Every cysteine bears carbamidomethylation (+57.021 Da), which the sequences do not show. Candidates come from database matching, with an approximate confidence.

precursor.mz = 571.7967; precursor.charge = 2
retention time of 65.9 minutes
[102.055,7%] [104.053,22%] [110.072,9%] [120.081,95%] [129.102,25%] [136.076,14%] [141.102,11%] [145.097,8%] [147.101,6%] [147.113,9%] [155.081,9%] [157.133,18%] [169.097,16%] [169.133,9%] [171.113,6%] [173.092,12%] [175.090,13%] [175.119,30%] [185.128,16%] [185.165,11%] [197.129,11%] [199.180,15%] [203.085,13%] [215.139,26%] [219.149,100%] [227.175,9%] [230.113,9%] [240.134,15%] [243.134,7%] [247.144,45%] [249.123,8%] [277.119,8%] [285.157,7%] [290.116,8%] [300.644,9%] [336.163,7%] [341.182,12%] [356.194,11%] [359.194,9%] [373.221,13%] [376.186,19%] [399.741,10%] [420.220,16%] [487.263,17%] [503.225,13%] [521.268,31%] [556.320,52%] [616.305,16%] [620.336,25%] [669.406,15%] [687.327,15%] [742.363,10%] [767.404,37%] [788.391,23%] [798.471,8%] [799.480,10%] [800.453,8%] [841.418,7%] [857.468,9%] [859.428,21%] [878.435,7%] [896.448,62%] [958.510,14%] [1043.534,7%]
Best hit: FVEFVTGTSR - very high
Modified residues: none
Intensity explained: 44%
Observed mass: 1141.579 Da
Order not shown by the fragments: F1-V2, G7-S9
Peak labels:
a2	219.149
F immonium	120.081
y8	896.448
b2	247.144
y7	767.404
y5	521.268
y1	175.119
y6	620.336
b3	376.186
y4	420.220
VTGT internal	359.194
EF internal	277.119
EF-CO internal	249.123
y8-H2O	878.435
E immonium	102.055
Apparently also in the isolation window: MAATQPAALATAENPTR [z=3] - b2 203.085, y3 373.221, y4 487.263, b5 503.225, y5 616.305, y7 788.391, y8 859.428

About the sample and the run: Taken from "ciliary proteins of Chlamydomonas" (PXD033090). Sampled organism(s): Chlamydomonas reinhardtii. Conditions of this sample: strain: 21gr (CC-1690, mt+); genotype: wild type; material: cilia. Peptides were produced with trypsin as the protease. The measurements used Q Exactive HF as the mass spectrometer and HCD for fragmentation.